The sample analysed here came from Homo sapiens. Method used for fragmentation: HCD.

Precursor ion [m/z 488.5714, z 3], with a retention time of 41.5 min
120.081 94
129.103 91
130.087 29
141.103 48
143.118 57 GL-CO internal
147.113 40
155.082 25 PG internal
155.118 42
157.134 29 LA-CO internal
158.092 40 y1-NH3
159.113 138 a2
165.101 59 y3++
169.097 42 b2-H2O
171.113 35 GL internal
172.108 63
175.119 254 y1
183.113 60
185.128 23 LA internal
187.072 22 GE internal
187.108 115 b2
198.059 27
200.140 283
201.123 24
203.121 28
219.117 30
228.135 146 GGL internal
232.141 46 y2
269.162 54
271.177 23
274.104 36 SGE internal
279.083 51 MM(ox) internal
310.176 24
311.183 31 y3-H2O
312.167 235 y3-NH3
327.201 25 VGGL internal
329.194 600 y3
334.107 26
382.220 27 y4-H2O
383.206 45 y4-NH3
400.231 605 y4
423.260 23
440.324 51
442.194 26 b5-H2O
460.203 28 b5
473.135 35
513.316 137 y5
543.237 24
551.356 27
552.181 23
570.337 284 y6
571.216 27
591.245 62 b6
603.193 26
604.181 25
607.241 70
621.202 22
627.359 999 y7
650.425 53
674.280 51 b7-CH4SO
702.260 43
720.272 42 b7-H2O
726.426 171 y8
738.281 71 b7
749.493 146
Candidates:
- VSSGEMM(ox)VGGLAPGR (prob. 55%)
- VSSGEM(ox)MVGGLAPGR (prob. 40%)
The peaks do not settle the modification site.
Source protein: Glial fibrillary acidic protein (GFAP, P14136)
Location: 15-29
Protein's organism: Homo sapiens
Observed mass: 1462.692 Da